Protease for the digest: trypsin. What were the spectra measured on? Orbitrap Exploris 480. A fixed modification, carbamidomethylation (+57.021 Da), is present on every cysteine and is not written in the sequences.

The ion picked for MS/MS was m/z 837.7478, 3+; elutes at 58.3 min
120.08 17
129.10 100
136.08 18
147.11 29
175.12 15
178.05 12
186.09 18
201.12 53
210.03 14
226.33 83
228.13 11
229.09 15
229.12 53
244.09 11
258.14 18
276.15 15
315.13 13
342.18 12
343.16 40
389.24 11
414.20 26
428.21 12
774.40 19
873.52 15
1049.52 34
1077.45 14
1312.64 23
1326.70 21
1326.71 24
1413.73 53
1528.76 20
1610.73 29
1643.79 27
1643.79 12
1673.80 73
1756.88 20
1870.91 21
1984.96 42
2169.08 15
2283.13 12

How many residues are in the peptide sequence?
23 residues.

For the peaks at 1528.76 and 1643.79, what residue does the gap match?
Gap of 115.03 observed, consistent with residue mass 115.03 for aspartate (D).

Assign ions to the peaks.
129.10 y1-H2O+, 201.12 a2+, 229.12 b2+, 1413.73 y13+, 1984.96 y18+, 343.16 b3+, 1049.52 y19++, 147.11 y1+, 1643.79 y15+, 414.20 b4+, 1326.70 y12+, 1870.91 y17+, 1756.88 y16+, 1528.76 y14+, 186.09 int. NA, 258.14 y2-H2O+, 2169.08 y20+, 276.15 y2+, 229.09 int. NN, 873.52 y7+, 315.13 int. ENA, 342.18 int. LNN, 428.21 int. ENAL, 2283.13 y21+, 228.13 int. LN, 244.09 int. EN, 389.24 y3+

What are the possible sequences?
VENALNNLDDSPSPGDRQSLLEK (prob. 99%)

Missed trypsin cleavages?
1 missed: after R17.

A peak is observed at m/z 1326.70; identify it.
At m/z 1326.70 the ion is y12+, which denotes the last 12 residues (PSPGDRQSLLEK), charge 1+.